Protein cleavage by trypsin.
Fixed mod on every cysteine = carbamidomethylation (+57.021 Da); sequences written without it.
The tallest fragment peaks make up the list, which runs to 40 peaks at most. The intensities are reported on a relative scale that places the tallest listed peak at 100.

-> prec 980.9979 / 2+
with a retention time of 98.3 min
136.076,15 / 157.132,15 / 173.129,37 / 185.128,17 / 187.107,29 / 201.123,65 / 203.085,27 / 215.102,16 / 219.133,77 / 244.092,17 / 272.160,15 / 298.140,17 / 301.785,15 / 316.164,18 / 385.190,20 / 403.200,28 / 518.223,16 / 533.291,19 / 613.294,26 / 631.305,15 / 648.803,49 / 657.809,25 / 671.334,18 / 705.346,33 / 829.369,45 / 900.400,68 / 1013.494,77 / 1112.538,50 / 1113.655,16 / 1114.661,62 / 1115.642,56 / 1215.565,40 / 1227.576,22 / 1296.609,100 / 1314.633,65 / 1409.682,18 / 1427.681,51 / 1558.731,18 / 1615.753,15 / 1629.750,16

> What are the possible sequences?
ALKENDNDIVN[Deamidated]SIMALSI
How sure: near certain

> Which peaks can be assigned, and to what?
{"b12-H2O": 1296.61, "y2": 219.13, "b9": 1013.49, "b8": 900.40, "y2-H2O": 201.12, "b12": 1314.63, "b13": 1427.68, "b10": 1112.54, "b12-H2O++": 648.80, "b13-H2O++": 705.35, "internal VN[Deamidated]-CO": 187.11, "internal SIMA": 403.20, "internal MA": 203.09, "b12++": 657.81, "b11": 1227.58, "b13-H2O": 1409.68, "b14": 1558.73, "b6": 671.33, "b2": 185.13, "internal EN": 244.09, "b15": 1629.75, "internal VN[Deamidated]": 215.10, "internal ALS": 272.16, "a2": 157.13}

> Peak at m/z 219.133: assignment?
Peak m/z 219.133 -> y2: the last 2 residues (SI), charge 1+.

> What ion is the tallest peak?
m/z 1296.609 is assigned as b12-H2O, that is, the first 12 residues (ALKENDNDIVNS), charge 1+ after loss of water.

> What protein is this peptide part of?
Nascent polypeptide-associated complex subunit alpha (SMACR_01320, A0A8S8ZSP6), residues 183 to 200.

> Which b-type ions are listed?
b2, b6, b8, b9, b10, b11, b12, b13, b14 and b15.